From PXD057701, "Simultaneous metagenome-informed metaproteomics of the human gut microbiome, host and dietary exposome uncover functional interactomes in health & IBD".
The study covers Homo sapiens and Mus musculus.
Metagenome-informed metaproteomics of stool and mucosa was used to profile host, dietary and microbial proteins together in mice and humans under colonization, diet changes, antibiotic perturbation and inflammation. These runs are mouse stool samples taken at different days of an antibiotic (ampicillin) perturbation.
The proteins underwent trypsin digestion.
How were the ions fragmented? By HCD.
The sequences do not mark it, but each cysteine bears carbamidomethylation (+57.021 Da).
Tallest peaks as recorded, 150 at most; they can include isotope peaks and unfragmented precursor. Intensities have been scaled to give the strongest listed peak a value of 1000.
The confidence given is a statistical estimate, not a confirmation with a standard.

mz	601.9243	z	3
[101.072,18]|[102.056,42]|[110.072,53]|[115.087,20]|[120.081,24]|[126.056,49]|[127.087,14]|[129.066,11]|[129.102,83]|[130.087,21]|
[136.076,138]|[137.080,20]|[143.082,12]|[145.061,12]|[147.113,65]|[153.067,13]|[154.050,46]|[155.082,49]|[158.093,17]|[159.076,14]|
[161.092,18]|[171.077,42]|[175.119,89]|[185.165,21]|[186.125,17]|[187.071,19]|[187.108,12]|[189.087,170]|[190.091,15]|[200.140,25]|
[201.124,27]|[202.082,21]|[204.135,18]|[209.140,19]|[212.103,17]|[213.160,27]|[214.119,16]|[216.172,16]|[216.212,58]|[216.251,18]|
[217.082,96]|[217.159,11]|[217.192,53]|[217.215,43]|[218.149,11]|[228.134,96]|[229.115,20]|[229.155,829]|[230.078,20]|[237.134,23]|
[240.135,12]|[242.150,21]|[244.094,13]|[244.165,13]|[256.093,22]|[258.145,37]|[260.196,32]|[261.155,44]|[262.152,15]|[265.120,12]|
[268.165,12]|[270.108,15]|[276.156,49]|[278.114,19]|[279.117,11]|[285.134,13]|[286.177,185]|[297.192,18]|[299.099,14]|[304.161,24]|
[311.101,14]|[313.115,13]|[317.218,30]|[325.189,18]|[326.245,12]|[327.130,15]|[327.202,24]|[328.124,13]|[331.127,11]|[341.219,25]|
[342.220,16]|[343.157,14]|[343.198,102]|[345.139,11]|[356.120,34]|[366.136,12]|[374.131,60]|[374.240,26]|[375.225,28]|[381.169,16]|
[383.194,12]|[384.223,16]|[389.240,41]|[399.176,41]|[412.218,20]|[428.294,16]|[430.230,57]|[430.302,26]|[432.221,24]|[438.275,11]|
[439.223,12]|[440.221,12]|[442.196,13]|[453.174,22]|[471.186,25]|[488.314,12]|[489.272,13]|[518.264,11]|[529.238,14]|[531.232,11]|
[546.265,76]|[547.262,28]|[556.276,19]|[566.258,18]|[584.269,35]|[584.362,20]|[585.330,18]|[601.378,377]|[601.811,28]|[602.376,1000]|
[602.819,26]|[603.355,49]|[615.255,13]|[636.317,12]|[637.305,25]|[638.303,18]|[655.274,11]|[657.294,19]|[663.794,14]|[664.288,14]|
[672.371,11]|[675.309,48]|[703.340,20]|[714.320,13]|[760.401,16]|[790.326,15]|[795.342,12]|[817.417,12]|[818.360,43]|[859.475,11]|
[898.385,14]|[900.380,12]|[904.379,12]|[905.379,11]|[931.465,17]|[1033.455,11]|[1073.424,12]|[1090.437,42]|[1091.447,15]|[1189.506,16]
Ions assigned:
y1 +R	175.12
y2 +E	304.16
y3 +Q	432.22
y4 +N	546.27
y5 +E	675.31
y6 +D	790.33
y7 +N	904.38
y9 +GE	1090.44
y10 +V	1189.51
y11++ +H	663.79
b2 +SE	217.08
b3 +N	331.13
b5 +FH	615.26
b6 +V	714.32
b8 +GE	900.38
y1-NH3	158.09
y4-NH3	529.24
y4-NH3++	265.12
y5-H2O	657.29
y9-NH3	1073.42
y11-NH3++	655.27
b3-H2O	313.12
a2	189.09
immonium Q	101.07
immonium E	102.06
immonium H	110.07
immonium F	120.08
a2 isotope	190.09
y7 isotope	905.38
y9 isotope	1091.45
Candidate peptides:
* SENFHVGENDENQER	99%
Mods: none
Precursor error: +3.0 ppm
Backbone bonds with an ion: 12 of 14
Precursor neutral mass: 1802.751 Da